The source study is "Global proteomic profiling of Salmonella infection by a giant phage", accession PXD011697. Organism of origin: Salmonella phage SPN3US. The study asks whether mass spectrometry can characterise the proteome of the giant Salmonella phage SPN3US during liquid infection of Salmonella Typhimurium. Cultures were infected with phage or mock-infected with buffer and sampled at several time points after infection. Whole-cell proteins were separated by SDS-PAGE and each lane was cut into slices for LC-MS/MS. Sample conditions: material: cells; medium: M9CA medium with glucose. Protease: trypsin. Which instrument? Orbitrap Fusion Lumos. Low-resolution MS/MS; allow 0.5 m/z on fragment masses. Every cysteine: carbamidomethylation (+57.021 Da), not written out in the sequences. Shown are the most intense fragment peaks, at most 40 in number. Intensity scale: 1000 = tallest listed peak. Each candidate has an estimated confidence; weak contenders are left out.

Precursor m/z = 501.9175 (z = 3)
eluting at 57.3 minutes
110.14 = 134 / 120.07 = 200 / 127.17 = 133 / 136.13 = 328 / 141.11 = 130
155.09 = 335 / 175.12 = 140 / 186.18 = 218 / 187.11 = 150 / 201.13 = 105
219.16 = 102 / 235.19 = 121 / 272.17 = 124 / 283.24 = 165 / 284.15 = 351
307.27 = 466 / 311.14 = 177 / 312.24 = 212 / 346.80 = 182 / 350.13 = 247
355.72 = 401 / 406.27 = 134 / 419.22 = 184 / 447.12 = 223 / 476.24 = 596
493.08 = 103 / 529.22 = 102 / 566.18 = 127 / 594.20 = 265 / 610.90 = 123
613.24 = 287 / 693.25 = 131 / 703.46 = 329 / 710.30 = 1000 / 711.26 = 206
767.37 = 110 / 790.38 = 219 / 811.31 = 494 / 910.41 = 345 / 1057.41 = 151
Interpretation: PGEYFVTPHGPFR [confident, 99%]
PTMs: none
Theoretical neutral mass: 1502.7306 Da
Explained intensity: 74%
Bonds covered: 11 of 12
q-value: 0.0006
From protein: Uncharacterized protein (SPN3US_0224, G5DEW7)
Residues whose order the peaks leave open: P11-F12
Matched peaks: 175.12 [y1 +R]; 419.22 [y3 +PF]; 476.24 [y4 +G]; 613.24 [y5 +H]; 307.27 [y5(2+)]; 710.30 [y6 +P]; 355.72 [y6(2+)]; 811.31 [y7 +T]; 406.27 [y7(2+)]; 910.41 [y8 +V]; 1057.41 [y9 +F]; 529.22 [y9(2+)]; 610.90 [y10(2+) +Y]; 703.46 [y12(2+) +GE]; 155.09 [b2 +PG]; 284.15 [b3 +E]; 447.12 [b4 +Y]; 594.20 [b5 +F]; 693.25 [b6 +V]; 566.18 [a5]; 110.14 [imm. H]; 120.07 [imm. F]; 136.13 [imm. Y]; 711.26 [y6 13C]